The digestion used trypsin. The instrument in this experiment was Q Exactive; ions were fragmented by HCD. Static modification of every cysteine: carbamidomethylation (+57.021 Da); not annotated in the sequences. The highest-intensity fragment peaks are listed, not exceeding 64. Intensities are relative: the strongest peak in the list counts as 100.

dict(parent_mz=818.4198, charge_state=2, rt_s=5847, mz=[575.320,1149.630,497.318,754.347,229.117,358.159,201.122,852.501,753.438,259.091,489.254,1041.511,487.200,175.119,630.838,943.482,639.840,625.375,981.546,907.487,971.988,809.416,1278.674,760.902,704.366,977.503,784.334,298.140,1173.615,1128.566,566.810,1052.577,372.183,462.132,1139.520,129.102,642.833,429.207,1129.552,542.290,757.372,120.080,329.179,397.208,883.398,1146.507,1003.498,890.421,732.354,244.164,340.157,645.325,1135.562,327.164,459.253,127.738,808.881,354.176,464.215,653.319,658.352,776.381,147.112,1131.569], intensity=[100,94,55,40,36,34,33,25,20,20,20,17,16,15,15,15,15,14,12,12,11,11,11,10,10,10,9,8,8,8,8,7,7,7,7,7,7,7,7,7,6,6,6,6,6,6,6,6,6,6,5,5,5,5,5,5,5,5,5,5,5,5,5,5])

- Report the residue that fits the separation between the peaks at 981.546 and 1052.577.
  Peak-to-peak difference 71.031; matches alanine (A), residue mass 71.037.

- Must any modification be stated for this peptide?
  No reportable modification.

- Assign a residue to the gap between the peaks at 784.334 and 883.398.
  A residue mass of 99.068, that of valine (V), matches the observed gap of 99.064.

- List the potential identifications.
  DLEEPAEVQQPPKR (0.99)

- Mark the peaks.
  y(1) at 175.119, a(2) at 201.122, b(2) at 229.117, int. EE at 259.091, int. EPA at 298.140, int. QQP at 354.176, b(3) at 358.159, int. PAEV at 397.208, b(4) at 487.200, y(4) at 497.318, y(10)-NH3++ at 566.810, y(10)++ at 575.320, y(5) at 625.375, y(11)-H2O++ at 630.838, y(11)++ at 639.840, int. PAEVQQ at 653.319, y(12)++ at 704.366, y(6) at 753.438, y(13)++ at 760.902, b(7) at 784.334, parent-H2O++ at 809.416, y(7) at 852.501, b(8) at 883.398, y(8) at 981.546, y(9) at 1052.577, b(10) at 1139.520, y(10) at 1149.630, y(11) at 1278.674

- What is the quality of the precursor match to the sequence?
  The m/z should be 818.4205 in theory, so the error is -0.8 ppm.